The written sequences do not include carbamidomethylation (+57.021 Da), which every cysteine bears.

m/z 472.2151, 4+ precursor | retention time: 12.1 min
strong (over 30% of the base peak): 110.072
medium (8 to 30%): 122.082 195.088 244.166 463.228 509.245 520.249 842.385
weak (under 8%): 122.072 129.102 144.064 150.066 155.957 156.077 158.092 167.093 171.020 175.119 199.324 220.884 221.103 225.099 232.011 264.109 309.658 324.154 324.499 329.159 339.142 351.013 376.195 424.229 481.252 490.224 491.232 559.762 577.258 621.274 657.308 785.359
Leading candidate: HGSGLGHSSSHGQHGSGSGR
Confidence: 99%
Mods: none
Formula: C73H112N32O28
Theoretical neutral mass: 1884.8324 Da
Intensity explained: 72%
Bonds covered: 12 of 19
Protein: Hornerin (HRNR, Q86YZ3)
Organism: Homo sapiens
Measured neutral mass: 1884.831 Da
Peak annotations: 175.119 -> y1 | 376.195 -> y4 | 463.228 -> y5 | 520.249 -> y6 | 657.308 -> y7 | 329.159 -> y7++ | 785.359 -> y8 | 842.385 -> y9 | 490.224 -> y10++ | 577.258 -> y12++ | 195.088 -> b2 | 339.142 -> b4 | 509.245 -> b6 | 158.092 -> y1-NH3 | 264.109 -> b3-H2O | 491.232 -> b6-H2O | 167.093 -> a2 | 481.252 -> a6 | 225.099 -> int. HS | 110.072 -> Imm-H

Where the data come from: The origin of the sample is Arabidopsis thaliana. Conditions of this sample: material: 7-day-old seedling lysate. Protease used: trypsin. The instrument was Q Exactive HF-X.